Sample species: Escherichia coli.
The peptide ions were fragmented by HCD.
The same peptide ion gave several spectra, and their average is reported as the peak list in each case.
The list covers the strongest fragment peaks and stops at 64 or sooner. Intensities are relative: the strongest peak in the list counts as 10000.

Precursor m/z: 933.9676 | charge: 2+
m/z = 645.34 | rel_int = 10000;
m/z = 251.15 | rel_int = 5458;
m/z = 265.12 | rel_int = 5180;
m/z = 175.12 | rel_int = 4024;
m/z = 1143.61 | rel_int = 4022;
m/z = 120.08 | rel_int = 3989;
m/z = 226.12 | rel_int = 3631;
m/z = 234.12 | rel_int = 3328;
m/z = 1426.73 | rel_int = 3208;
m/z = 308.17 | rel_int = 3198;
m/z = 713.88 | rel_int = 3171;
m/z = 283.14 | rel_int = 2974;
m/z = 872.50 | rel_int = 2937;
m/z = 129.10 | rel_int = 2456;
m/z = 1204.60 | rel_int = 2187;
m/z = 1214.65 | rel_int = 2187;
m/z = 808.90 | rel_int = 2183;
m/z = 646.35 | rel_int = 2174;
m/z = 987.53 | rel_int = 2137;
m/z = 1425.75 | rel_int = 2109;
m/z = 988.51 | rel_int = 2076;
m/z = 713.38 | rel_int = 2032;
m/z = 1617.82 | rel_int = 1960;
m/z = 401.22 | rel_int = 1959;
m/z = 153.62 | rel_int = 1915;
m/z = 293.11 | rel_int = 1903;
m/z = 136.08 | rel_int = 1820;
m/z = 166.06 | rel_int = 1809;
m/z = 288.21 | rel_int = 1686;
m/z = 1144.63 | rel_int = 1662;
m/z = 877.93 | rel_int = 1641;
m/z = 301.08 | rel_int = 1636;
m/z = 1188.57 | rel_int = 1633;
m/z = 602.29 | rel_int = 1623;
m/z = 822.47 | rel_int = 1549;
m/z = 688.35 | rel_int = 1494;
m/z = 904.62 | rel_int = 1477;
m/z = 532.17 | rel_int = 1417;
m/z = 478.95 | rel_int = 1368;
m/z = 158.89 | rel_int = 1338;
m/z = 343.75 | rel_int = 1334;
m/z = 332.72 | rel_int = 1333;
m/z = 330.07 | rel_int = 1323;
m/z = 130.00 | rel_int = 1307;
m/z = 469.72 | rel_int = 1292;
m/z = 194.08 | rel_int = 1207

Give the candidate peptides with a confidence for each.
IHGANC[+57.0215]AGVDKVPFPER (99%)

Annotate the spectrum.
m/z 120.08: F immonium
m/z 175.12: y1
m/z 251.15: b2
m/z 308.17: b3
m/z 401.22: y3
m/z 645.34: y5
m/z 646.35: y5 isotope
m/z 808.90: y15 2+
m/z 872.50: y7
m/z 987.53: y8
m/z 1143.61: y10
m/z 1144.63: y10 isotope
m/z 1204.60: b12-H2O
m/z 1214.65: y11

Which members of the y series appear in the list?
y1, y3, y5, y7, y8, y10, y11 and y15.

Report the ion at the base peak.
mz=645.34; ion=y5; description=the last 5 residues (PFPER), charge 1+

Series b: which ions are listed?
b2 and b3.

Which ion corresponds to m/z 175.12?
m/z 175.12 is identified as y1, representing the last residue (R), charge 1+.